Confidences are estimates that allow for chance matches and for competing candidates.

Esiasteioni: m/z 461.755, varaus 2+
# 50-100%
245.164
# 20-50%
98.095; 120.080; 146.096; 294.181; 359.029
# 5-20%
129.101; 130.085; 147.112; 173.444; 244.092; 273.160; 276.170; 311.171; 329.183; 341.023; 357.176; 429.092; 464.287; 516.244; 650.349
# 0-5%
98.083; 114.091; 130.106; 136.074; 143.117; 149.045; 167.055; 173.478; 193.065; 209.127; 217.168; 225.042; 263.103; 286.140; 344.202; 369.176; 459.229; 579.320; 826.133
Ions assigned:
147.112  y_1
294.181  y_2
464.287  y_4
579.320  y_5
650.349  y_6
273.160  b_2
344.202  b_3
459.229  b_4
516.244  b_5
129.101  y_1-H2O
130.085  y_1-NH3
276.170  y_2-H2O
146.096  a_1
245.164  a_2
244.092  internal-ADG
286.140  internal-VAD
357.176  internal-ADGI
120.080  imm(F)
130.106  y_1-H2O isotope
Matches:
1. [+26.0157]-FVADGIFK (good)
Mods: an acetaldehyde adduct on the N-terminus | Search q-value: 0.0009 | Protein's organism: Mus musculus | Residues whose order the peaks leave open: F1-V2

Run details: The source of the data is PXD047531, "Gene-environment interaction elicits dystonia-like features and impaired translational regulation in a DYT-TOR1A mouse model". This one is from Mus musculus. Sample conditions: material: cerebral cortex; treatment: naive (no nerve injury); fraction: 5. Proteins were digested with trypsin. Instrument = Orbitrap Fusion; fragmentation = HCD.